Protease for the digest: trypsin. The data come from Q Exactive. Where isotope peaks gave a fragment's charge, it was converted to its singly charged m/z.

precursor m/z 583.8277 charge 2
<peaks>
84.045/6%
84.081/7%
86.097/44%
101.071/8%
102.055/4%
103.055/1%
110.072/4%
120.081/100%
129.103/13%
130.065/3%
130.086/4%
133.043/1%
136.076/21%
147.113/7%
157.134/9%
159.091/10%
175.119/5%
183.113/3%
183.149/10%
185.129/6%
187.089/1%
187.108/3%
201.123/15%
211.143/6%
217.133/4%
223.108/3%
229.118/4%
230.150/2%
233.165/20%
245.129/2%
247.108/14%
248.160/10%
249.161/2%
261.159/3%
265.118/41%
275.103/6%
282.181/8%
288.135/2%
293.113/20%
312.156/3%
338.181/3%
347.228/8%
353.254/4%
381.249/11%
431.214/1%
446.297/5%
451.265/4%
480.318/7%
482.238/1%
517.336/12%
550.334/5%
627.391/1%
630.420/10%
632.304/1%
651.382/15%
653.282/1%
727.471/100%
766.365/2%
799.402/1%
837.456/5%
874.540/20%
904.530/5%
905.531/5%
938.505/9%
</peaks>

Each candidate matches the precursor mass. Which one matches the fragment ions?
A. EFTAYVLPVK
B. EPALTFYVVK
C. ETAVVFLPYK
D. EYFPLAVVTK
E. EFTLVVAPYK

D

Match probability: 99%
Labelled peaks: 84.05: immonium E-H2O; 84.08: immonium K-NH3; 86.10: immonium L/I; 102.06: a1+; 120.08: immonium F; 129.10: y1-H2O+; 130.09: y1-NH3+; 136.08: immonium Y; 147.11: y1+; 157.13: int(LA-CO); 183.11: int(VT-H2O); 183.15: int(PL-CO); 185.13: int(LA); 201.12: int(VT); 211.14: int(PL); 217.13: int(FP-CO); 230.15: y2-H2O+; 245.13: int(FP); 248.16: y2+; 265.12: a2+; 275.10: b2-H2O+; 282.18: int(PLA); 293.11: b2+; 347.23: y3+; 381.25: int(PLAV); 446.30: y4+; 480.32: int(PLAVV); 517.34: y5+; 630.42: y6+; 632.30: b5-H2O+; 727.47: y7+; 874.54: y8+